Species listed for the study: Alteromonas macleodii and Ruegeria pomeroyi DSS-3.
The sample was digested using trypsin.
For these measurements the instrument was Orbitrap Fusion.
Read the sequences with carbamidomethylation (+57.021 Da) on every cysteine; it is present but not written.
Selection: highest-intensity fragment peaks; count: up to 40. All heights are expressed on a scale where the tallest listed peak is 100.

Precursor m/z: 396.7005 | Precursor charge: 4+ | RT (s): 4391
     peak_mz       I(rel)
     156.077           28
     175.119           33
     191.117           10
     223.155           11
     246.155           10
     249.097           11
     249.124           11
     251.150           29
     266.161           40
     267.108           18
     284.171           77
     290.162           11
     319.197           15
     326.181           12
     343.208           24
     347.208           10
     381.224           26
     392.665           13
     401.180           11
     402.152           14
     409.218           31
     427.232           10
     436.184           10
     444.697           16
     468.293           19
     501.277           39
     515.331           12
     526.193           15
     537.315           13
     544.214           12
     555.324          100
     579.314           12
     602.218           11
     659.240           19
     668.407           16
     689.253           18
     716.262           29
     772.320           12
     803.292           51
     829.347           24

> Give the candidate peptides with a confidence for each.
- SGDEHYNLISALHK | firm

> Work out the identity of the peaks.
284.171,y2
468.293,y4
555.324,y5
668.407,y6
526.193,b5
689.253,b6
803.292,b7
402.152,b7 2+
266.161,y2-H2O
537.315,y5-H2O
409.218,internal SALH
544.214,internal EHYN

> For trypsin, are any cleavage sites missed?
No missed cleavages.

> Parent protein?
Replication-associated recombination protein A (SPO0515, Q5LW28, Ruegeria pomeroyi), residues 246 to 259.

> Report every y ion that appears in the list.
y2, y4, y5 and y6.

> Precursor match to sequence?
With a calculated m/z of 396.7008, the error comes to -0.7 ppm.